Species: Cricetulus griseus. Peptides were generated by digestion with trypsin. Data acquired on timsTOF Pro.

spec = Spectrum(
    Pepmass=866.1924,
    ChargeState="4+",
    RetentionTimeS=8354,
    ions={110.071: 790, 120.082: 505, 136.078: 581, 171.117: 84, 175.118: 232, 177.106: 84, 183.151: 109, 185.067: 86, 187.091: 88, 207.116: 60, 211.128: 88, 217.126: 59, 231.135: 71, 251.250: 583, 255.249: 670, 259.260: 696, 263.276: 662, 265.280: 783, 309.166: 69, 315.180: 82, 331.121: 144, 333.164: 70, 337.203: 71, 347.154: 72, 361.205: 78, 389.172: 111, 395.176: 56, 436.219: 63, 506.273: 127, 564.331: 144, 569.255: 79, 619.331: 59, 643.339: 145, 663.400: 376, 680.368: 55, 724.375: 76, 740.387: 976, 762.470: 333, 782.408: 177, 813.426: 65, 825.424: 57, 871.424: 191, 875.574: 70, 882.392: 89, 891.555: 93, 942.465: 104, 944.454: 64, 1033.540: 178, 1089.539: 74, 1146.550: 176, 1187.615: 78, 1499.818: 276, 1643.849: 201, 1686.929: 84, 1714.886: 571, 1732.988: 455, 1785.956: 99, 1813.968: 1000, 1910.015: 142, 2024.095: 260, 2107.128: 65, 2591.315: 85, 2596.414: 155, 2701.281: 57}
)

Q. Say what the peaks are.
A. 110.071 -> immonium H; 120.082 -> immonium F; 136.078 -> immonium Y; 175.118 -> y(1); 436.219 -> y(7)^2+; 506.273 -> y(4); 564.331 -> b(3); 643.339 -> y(5); 663.400 -> b(4); 740.387 -> y(6); 762.470 -> b(5); 813.426 -> b(14)-H2O^2+; 871.424 -> y(7); 942.465 -> y(8); 1089.539 -> y(9); 1146.550 -> y(10); 1643.849 -> b(14); 1714.886 -> b(15); 1785.956 -> a(16); 1813.968 -> b(16); 2024.095 -> b(18); 2591.315 -> b(23)

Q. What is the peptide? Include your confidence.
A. [TMTpro]-TTGVVLDSGDGVTHAVPIYEGFAMPHSIMR - 99%

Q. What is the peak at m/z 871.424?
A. m/z 871.424 is y(7): the last 7 residues (MPHSIMR), charge 1+.

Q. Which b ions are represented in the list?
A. b3, b4, b5, b14, b15, b16, b18 and b23.

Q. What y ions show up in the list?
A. y1, y4, y5, y6, y7, y8, y9 and y10.